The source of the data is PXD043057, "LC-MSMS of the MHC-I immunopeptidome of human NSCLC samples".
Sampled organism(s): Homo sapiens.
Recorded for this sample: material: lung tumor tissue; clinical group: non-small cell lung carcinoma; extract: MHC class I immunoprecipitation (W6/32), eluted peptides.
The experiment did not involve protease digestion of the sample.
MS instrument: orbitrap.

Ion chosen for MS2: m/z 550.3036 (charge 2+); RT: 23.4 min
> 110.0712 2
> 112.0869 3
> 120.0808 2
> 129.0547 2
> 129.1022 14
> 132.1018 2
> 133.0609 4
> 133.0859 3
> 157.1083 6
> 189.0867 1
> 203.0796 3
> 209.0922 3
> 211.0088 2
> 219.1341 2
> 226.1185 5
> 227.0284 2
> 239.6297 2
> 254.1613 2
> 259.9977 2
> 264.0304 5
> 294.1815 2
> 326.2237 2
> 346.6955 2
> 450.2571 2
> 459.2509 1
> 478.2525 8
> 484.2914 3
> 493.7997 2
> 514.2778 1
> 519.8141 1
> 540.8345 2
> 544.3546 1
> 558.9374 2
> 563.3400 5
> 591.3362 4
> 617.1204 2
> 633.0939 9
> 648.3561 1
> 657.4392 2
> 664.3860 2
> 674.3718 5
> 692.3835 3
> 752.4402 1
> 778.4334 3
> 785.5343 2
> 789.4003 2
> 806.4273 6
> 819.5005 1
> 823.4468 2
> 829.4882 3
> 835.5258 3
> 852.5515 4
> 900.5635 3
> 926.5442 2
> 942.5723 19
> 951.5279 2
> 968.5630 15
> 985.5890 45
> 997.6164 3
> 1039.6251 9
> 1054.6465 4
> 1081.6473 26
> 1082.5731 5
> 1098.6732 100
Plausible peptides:
1. RPSHLTNKF [fairly confident]
Modified residues: none
Chemical formula: C49H78N16O13
Error: -0.7 ppm
Cleavages seen: 5 of 8
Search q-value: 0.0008
Source protein: Protein disulfide-isomerase A3 (PDIA3, P30101)
Protein positions: 207-215
Organism: Homo sapiens
Precursor neutral mass: 1098.593 Da
Order not fixed by the main ion series: R1-P2, S3-H4, K8-F9
Assigned peaks: 294.1815 -> y2, 254.1613 -> b2, 478.2525 -> b4, 239.6297 -> b4++, 591.3362 -> b5, 692.3835 -> b6, 346.6955 -> b6++, 806.4273 -> b7, 674.3718 -> b6-H2O, 789.4003 -> b7-NH3, 459.2509 -> b8-NH3++, 450.2571 -> a4, 563.3400 -> a5, 664.3860 -> a6, 778.4334 -> a7, 110.0712 -> imm H, 112.0869 -> imm R-NH3, 120.0808 -> imm F